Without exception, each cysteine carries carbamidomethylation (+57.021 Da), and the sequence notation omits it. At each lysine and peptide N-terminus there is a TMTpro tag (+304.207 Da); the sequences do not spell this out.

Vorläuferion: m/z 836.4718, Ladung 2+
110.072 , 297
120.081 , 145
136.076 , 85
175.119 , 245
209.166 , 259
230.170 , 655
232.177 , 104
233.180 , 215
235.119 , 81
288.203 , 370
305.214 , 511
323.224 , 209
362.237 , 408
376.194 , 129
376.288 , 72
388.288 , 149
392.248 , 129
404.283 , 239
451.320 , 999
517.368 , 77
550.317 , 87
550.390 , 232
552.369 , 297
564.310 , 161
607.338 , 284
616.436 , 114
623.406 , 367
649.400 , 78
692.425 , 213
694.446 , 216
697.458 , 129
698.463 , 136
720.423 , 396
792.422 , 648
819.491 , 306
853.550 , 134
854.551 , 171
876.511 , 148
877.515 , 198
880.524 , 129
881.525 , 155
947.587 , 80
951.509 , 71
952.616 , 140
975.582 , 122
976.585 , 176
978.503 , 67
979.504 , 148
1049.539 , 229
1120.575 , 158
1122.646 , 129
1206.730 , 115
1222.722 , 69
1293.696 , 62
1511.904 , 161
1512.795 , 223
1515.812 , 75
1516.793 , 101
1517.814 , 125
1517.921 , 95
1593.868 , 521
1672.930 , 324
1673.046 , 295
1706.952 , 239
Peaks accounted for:
mz,ion
451.320,y1 +K
552.369,y2 +T
623.406,y3 +A
694.446,y4 +A
880.524,y5 +W
362.237,b1 +G
564.310,b2 +W[Oxidation]
792.422,b4 +ID
978.503,b5 +W
1049.539,b6 +A
1120.575,b7 +A
649.400,a3
305.214,whole tag
Proposed peptides: {"GW[Oxidation]IDWAATK": "90%"}
Calculated mass: 1670.9277 Da
Error: +0.8 ppm
Organism: Homo sapiens
Order not fixed by the main ion series: I3-D4

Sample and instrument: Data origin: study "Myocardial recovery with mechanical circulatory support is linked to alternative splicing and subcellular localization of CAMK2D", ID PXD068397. Sample from Homo sapiens. Digestion: trypsin. The instrument in this experiment was Q Exactive HF-X. Fragment m/z values are singly charged equivalents where a charge could be assigned, and as recorded otherwise.